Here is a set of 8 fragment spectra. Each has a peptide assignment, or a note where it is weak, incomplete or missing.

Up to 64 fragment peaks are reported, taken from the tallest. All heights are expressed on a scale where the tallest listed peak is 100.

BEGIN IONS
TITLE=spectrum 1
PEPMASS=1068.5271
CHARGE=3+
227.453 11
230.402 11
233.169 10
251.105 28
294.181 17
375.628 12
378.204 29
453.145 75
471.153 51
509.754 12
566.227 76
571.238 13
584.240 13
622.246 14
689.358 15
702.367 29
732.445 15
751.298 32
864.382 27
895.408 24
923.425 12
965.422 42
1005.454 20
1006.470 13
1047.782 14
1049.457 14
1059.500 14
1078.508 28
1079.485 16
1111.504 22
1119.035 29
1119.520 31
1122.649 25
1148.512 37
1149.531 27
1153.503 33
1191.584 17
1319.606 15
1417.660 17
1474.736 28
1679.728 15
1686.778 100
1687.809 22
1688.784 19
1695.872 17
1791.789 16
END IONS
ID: TLYLLQNTDPADATPDGPELLTLEDAC(+57.02)EK (confidence 90%)
Intensity explained: 29%
Bonds covered: 10 of 28
Fragment annotation: 1686.778 = y15, 965.422 = y8, 751.298 = y6, 378.204 = b3, 1078.508 = y9, 1474.736 = y13, 864.382 = y7, 1191.584 = y10, 1417.660 = y12, 622.246 = y5

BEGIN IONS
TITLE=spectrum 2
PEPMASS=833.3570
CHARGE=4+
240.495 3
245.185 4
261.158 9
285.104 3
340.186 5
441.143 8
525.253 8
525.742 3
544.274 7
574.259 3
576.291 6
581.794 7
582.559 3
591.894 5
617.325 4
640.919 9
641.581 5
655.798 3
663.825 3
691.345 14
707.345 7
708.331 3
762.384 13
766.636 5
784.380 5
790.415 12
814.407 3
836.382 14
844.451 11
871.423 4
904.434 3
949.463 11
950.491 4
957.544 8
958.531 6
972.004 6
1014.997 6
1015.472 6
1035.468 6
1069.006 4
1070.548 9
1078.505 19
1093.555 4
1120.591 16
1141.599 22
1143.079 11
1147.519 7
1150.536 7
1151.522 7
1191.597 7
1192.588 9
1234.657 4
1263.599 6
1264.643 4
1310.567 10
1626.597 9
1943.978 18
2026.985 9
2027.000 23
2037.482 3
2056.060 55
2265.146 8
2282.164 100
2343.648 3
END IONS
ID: M(+15.99)HSEDSPDHH(+57.02)DHQFFFLDNMVFSYFK (confidence 10%) or M(+15.99)HSEDSPDH(+57.02)HDHQFFFLDNMVFSYFK (confidence 10%) or M(+15.99)HSEDSPDHHDH(+57.02)QFFFLDNMVFSYFK (confidence 10%)
Same sequence; the site is what is uncertain.
Fragment annotation (best match): 691.345 = y5, 790.415 = y6, 1626.597 = b13, 640.919 = b15^3, 544.274 = y4, 1150.536 = y9, 1263.599 = y10, 591.894 = b14^3, 904.434 = y7-17, 285.104 = b2

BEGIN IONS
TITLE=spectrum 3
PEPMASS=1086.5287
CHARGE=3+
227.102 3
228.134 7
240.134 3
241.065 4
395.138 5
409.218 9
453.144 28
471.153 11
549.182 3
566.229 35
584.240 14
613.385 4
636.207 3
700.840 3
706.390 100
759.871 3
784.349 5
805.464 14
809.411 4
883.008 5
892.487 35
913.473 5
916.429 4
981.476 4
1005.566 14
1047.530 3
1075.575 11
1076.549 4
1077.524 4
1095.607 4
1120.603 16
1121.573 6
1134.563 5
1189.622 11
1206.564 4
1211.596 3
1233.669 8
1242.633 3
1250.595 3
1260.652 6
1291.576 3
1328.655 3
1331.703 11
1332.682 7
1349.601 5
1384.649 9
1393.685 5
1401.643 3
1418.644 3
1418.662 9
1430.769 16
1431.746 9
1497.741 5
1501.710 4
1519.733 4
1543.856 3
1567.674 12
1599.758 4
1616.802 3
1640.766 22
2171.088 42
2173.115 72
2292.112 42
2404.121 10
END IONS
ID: QVASPNQHALAADDVVSC(+57.02)C(+57.02)LDLSVPSISFR with an M+1 precursor (confidence 85%)
Intensity explained: 35%
Bonds covered: 10 of 29
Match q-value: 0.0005
Fragment annotation: 706.390 = y6, 892.487 = y8, 1640.766 = y14, 1120.603 = y10, 805.464 = y7, 1005.566 = y9, 409.218 = y3, 1418.662 = b14, 1233.669 = y11, 228.134 = b2, 1599.758 = b16-17, 916.429 = b9-17, 1401.643 = b14-17, 1616.802 = b16, 700.840 = b14-18^2, 549.182 = internal-C(+57.02)C(+57.02)LD

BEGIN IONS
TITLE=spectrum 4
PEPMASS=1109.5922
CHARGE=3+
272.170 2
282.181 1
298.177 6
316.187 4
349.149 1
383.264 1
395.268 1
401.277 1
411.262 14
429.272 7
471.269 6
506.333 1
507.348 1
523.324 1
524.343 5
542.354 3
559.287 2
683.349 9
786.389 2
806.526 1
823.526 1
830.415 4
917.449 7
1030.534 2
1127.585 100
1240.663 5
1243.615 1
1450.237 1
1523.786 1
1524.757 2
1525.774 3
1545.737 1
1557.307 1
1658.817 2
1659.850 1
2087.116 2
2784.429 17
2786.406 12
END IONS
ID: TITILPALIQSEPEPIYNAIPLSFPDAQPR + a sodium ion in place of a proton (+21.982 Da) (site open) (confidence 40%)
Fragment annotation: 1127.585 = y10, 411.262 = b4-18, 683.349 = y6, 917.449 = y8, 429.272 = b4, 298.177 = b3-18, 471.269 = y4, 524.343 = b5-18, 1240.663 = y11, 316.187 = b3, 830.415 = y7, 542.354 = b5, 559.287 = internal-PIYNA, 272.170 = y2, 1030.534 = y9, 2087.116 = b19, 282.181 = internal-LPA, 395.268 = internal-ILPA, 1243.615 = y22-18^2, 523.324 = internal-PALIQ, 401.277 = a4, 349.149 = internal-YNA, 823.526 = b8

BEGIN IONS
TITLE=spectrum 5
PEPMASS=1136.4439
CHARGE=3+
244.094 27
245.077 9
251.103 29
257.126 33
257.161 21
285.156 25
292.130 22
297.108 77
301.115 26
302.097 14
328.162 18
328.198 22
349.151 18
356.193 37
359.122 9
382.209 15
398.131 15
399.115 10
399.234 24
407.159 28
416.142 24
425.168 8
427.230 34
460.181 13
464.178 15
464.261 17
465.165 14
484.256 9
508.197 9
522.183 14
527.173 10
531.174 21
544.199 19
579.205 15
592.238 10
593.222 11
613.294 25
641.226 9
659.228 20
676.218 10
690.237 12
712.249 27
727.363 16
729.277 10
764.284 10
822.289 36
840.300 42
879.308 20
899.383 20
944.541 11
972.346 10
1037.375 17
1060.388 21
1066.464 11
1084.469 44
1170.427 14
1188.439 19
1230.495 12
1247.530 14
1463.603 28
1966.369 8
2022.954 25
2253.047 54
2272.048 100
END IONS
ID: GGAVAAGEGNDGQYTDYQDEGYQGYQDDGQDY with an M+1 precursor (confidence 90%)
Intensity explained: 59%
Bonds covered: 15 of 31
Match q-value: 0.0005
Fragment annotation: 297.108 = y2, 1084.469 = b13, 840.300 = y7, 356.193 = b5, 822.289 = y7-18, 427.230 = b6, 1463.603 = b16, 407.159 = y3-18, 244.094 = internal-QD, 712.249 = y6, 301.115 = internal-EGN, 613.294 = b8, 285.156 = b4, 416.142 = internal-EGND, 399.234 = a6, 328.198 = a5, 292.130 = internal-QY, 1060.388 = y9, 257.161 = a4, 899.383 = b11, 1188.439 = y10, 349.151 = internal-GQY, 464.178 = y4-18, 579.205 = y5-18, 1170.427 = y10-18, 465.165 = y4-17, 1247.530 = b14, 302.097 = internal-DEG, 522.183 = internal-DYQD, 1230.495 = b14-17, 1066.464 = b13-18, 484.256 = b7, 359.122 = internal-QDD, 245.077 = internal-DE, 425.168 = y3

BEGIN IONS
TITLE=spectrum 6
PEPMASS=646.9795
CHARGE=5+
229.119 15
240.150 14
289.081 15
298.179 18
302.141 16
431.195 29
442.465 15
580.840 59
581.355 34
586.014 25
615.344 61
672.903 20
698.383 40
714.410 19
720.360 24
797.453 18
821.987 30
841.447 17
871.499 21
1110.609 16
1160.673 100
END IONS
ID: TPLLGFSVPSYTLVLPSLALPVLHVPETLR with an M+1 precursor (confidence 60%)
Fragment annotation: 1160.673 = y10, 615.344 = y5, 580.840 = y10^2, 698.383 = b7-18, 672.903 = y12^2, 714.410 = y6, 797.453 = b8-18

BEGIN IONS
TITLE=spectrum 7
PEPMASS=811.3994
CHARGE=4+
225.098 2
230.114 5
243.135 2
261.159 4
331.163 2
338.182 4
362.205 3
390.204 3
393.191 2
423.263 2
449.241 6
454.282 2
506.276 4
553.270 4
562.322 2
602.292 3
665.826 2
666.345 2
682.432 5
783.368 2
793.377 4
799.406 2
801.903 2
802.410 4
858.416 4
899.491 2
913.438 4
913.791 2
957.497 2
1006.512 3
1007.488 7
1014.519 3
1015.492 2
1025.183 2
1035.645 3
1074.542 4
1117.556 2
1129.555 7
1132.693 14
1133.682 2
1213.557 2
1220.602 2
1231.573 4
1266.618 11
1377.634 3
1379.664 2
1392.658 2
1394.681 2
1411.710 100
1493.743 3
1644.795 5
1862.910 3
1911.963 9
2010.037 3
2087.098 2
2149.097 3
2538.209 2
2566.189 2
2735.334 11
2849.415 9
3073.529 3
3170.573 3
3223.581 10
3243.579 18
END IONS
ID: APSHIYGGHSSHVTNVAFLHDDSHLISTGGK with an M+1 precursor (confidence 99%)
Intensity explained: 32%
Bonds covered: 21 of 30
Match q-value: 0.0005
Fragment annotation: 1266.618 = y12, 2849.415 = y27, 1911.963 = y18, 1007.488 = b10, 1129.555 = y11, 449.241 = y5, 1644.795 = b16, 858.416 = b17^2, 1231.573 = b12, 506.276 = b5, 1074.542 = y20^2, 261.159 = y3, 338.182 = internal-SHI, 1493.743 = y28^2, 3170.573 = y30, 3073.529 = y29, 1014.519 = y10, 362.205 = y4, 1862.910 = b18, 665.826 = b13^2, 562.322 = y6, 393.191 = b4, 799.406 = y15^2, 1213.557 = b12-18, 1025.183 = y29^3, 899.491 = y9, 783.368 = b8

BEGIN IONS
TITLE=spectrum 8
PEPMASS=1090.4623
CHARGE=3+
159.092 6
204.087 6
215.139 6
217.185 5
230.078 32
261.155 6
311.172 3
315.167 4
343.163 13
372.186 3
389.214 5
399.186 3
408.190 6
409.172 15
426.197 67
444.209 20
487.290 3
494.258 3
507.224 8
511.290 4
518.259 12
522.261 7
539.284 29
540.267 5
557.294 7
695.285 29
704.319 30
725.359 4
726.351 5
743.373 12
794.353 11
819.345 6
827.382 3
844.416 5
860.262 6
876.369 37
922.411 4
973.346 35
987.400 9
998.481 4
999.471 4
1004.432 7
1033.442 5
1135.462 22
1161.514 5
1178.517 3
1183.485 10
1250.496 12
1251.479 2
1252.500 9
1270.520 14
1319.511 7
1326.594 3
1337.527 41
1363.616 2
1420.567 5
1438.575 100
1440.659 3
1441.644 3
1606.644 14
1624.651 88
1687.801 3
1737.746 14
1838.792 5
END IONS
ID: C(+57.02)EC(+57.02)EHSGLPLSPTC(+57.02)EANFQQQVGMC(+57.02)EAK with an M+2 precursor (confidence 85%)
Intensity explained: 16%
Bonds covered: 9 of 27
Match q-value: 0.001
Fragment annotation: 973.346 = b8, 695.285 = y6, 1270.520 = b11, 794.353 = y7, 1183.485 = b10, 1252.500 = b11-18, 507.224 = y4, 860.262 = b7, 1033.442 = y9-17, 922.411 = y8, 1178.517 = y10

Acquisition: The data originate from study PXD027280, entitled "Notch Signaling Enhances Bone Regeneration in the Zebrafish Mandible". Species of origin: Danio rerio. The study asks how Notch signaling affects bone regeneration after mandibular injury in zebrafish, using pharmacological Notch inhibition and conditional transgenic Notch stimulation. Proteomics of the regenerating mandible tissue was used to examine how Notch shapes the metabolic landscape of the callus. The protein sample was treated with trypsin for digestion. The instrument was Q Exactive HF. Fragment peaks have been charge-reduced to 1+ wherever their charge could be determined.